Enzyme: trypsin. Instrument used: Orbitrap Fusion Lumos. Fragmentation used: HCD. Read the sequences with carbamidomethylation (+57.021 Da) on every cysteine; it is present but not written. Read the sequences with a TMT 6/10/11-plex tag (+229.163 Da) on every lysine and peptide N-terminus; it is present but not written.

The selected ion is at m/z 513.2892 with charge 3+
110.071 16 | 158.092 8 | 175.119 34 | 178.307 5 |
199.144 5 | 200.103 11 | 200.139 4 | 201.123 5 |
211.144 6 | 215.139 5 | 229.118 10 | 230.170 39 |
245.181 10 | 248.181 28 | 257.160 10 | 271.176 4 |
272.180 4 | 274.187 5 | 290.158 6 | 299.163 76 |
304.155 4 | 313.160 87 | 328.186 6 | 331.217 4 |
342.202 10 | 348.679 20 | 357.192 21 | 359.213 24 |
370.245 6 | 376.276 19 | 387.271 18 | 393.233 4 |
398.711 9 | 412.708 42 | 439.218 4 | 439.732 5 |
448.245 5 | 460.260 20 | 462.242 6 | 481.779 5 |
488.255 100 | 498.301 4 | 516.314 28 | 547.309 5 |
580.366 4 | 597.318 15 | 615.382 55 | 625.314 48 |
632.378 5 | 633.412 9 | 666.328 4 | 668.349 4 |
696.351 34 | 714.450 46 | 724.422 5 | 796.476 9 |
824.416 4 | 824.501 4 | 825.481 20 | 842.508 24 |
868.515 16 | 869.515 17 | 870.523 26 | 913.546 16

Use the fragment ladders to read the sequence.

The precursor ion (m/z 513.2892, charge 3+) has a neutral mass of 1536.846 Da.

y series, read from the C-terminus, beginning at water plus a proton (19.018):
y1 175.119: +156.101 = R
y2 274.187: +99.068 = V
y3 387.271: +113.084 = L/I
y4 516.314: +129.043 = E
y5 615.382: +99.068 = V
y6 714.450: +99.068 = V
y7 842.508: +128.058 = Q
y8 913.546: +71.038 = A
Beyond the last y ion, up to the whole peptide (MH+): 624.31 = residues not identified by this step

With a proton (1.007) as the starting point, the b ladder from the N-terminus reads:
b1 359.213: +358.206 = E with the terminal +229.16
b2 488.255: +129.042 = E
b3 625.314: +137.059 = H
b4 696.351: +71.037 = A
b5 824.416: +128.065 = Q

The peptide EEHAQVVELVR is the match, with a theoretical mass of 1536.846 Da. Telling L from I takes more than these masses.

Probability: 99%
Peaks accounted for: 110.071 (imm(H)); 158.092 (y1-NH3+); 175.119 (y1+); 199.144 (internal VV); 200.103 (internal AQ); 201.123 (internal VE-CO); 229.118 (internal VE); 230.170 (whole tag); 257.160 (y2-NH3+); 274.187 (y2+); 304.155 (b3-H2O++); 313.160 (b3++); 328.186 (internal VVE); 331.217 (a1+); 342.202 (internal VEL); 348.679 (b4++); 359.213 (b1+); 370.245 (y3-NH3+); 387.271 (y3+); 412.708 (b5++); 460.260 (a2+); 462.242 (b6++); 488.255 (b2+); 498.301 (y4-H2O+); 516.314 (y4+); 597.318 (a3+); 615.382 (y5+); 625.314 (b3+); 696.351 (b4+); 714.450 (y6+); 824.416 (b5+); 824.501 (y7-H2O+); 825.481 (y7-NH3+); 842.508 (y7+); 913.546 (y8+)